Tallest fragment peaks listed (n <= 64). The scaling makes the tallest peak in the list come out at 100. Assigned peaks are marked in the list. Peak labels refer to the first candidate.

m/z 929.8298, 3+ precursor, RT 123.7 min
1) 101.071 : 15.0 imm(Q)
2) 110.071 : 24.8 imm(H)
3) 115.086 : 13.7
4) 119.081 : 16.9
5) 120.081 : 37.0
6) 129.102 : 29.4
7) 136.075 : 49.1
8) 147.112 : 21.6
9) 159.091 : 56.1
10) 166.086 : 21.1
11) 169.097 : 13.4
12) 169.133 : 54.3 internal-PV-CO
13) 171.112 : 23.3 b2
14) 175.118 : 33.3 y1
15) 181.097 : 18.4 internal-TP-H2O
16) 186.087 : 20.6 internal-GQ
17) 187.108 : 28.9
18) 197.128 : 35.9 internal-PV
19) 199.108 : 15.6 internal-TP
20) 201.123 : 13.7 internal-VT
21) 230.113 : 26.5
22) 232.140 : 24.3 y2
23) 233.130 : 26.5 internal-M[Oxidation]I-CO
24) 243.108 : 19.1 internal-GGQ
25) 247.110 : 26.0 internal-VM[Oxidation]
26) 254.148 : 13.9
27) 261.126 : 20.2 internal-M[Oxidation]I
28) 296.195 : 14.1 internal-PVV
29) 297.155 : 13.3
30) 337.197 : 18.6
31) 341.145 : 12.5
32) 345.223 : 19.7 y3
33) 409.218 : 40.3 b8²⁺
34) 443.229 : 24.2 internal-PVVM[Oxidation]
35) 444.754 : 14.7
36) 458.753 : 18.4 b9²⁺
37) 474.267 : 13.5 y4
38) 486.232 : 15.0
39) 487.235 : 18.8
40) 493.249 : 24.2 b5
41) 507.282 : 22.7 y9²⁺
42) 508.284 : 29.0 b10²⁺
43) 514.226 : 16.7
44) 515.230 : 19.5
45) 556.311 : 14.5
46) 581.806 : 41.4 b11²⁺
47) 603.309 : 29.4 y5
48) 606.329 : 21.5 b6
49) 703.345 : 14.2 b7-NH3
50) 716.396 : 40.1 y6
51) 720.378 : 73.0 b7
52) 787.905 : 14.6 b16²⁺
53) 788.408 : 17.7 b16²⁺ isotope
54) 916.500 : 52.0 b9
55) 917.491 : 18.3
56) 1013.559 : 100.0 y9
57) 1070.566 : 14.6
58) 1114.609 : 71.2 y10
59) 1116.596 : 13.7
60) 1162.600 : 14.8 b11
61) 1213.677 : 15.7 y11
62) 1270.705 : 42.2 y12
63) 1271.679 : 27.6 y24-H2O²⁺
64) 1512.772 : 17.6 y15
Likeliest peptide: GIGHQLNPVVM[Oxidation]IGGQGVTPTVIEEIGR
Confidence: 0.99
Mods: oxidation on M11
Molecular formula: C121H203N35O38S
Theoretical neutral mass: 2786.4749 Da
Share of listed intensity explained: 69%
Cleavages seen: 19 of 26
Residues whose order the peaks leave open: G1-I2, G3-Q5, G13-Q15, P19-V21

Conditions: Digestion enzyme: trypsin. Acquisition details: instrument Q Exactive, fragmentation HCD.